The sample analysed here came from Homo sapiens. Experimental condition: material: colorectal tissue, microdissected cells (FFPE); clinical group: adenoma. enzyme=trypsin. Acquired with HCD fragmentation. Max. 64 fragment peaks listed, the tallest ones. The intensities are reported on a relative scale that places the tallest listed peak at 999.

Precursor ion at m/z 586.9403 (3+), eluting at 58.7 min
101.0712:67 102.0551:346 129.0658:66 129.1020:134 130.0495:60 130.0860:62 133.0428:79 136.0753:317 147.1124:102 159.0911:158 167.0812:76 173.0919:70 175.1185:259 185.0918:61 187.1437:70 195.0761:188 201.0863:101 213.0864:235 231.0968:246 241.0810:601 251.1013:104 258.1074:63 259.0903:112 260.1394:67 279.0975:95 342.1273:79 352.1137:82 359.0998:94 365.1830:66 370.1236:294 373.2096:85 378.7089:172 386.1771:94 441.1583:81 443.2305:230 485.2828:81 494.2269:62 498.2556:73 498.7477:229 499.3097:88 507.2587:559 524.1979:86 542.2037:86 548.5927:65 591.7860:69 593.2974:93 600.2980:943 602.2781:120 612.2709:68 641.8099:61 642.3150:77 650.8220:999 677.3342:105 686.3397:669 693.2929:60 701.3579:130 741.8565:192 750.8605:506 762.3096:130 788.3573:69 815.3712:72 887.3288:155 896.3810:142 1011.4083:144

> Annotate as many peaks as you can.
y1 +R (175.1185) | y4 +APR (499.3097) | y6^2 +QE (378.7089) | y7^2 +E (443.2305) | y8^2 +Q (507.2587) | y9^2 +W (600.2980) | y10^2 +T (650.8220) | y11^2 +A (686.3397) | y12^2 +E (750.8605) | b2 +EE (259.0903) | y8-H2O^2 (498.2556) | y8-NH3^2 (498.7477) | y9-NH3^2 (591.7860) | y10-H2O^2 (641.8099) | y10-NH3^2 (642.3150) | y11-H2O^2 (677.3342) | y12-H2O^2 (741.8565) | b2-H2O (241.0810) | b3-H2O (370.1236) | b4-H2O (441.1583) | b5-H2O (542.2037) | a1 (102.0551) | a2 (231.0968) | internal-AT (173.0919) | internal-EA (201.0863) | internal-QE (258.1074) | immonium Q (101.0712) | immonium W (159.0911)

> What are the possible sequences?
EEEATWQEQEAPRR, secure

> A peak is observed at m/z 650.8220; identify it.
The peak at m/z 650.8220 belongs to y10^2, i.e. the last 10 residues (TWQEQEAPRR), charge 2+.

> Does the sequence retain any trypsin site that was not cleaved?
The chain stayed uncut after R13, which makes 1.